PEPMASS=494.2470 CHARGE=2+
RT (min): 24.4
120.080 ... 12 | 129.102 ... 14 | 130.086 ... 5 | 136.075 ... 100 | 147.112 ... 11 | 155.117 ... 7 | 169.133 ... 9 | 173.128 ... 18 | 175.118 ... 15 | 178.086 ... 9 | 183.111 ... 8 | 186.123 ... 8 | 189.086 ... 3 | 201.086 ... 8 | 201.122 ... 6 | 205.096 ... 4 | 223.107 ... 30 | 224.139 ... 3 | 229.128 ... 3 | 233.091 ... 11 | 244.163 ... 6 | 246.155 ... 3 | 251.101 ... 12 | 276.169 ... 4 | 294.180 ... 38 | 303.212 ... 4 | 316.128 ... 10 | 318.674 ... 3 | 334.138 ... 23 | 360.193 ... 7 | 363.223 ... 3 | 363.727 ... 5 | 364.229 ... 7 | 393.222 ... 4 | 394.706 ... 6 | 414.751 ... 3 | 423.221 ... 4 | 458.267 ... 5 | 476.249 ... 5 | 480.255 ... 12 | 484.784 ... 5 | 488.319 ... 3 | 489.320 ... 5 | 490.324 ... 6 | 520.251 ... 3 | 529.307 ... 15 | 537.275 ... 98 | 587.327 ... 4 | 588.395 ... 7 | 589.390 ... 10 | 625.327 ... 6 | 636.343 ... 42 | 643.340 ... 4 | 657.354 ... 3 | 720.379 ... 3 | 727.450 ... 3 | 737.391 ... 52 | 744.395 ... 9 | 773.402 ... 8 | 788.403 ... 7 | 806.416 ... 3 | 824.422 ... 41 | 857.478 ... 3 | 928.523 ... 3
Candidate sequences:
1. YSTVGSFAR (very high)
Modifications: none
Elemental formula: C44H66N12O14
Cleavages seen: 8 of 8
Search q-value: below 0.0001
Source protein: Phosphatidylinositol-4,5-bisphosphate 4-phosphatase (pipp-4p, A0ACB0DPY6)
Species: Caenorhabditis elegans
Observed mass: 986.479 Da
Order not shown by the fragments: none
Peak annotations: 120.08 = Imm-F, 136.08 = Imm-Y, 173.13 = int. TV-CO, 175.12 = y1+, 183.11 = int. TV-H2O, 189.09 = int. ST, 201.12 = int. TV, 223.11 = a2+, 229.13 = y2-NH3+, 233.09 = b2-H2O+, 246.16 = y2+, 251.10 = b2+, 318.67 = y6++, 334.14 = b3-H2O+, 360.19 = y7-H2O++, 393.22 = y3+, 480.26 = y4+, 520.25 = y5-NH3+, 537.28 = y5+, 636.34 = y6+, 737.39 = y7+, 806.42 = y8-H2O+, 824.42 = y8+

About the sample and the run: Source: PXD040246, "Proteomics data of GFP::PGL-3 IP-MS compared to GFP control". Sample origin: Caenorhabditis elegans. Experimental condition: material: embryos; treatment: heat stress (26 °C); extract: GFP-Trap immunoprecipitation. Digestion: trypsin. Tandem mass spectra were obtained on Orbitrap Exploris 480 by means of HCD fragmentation.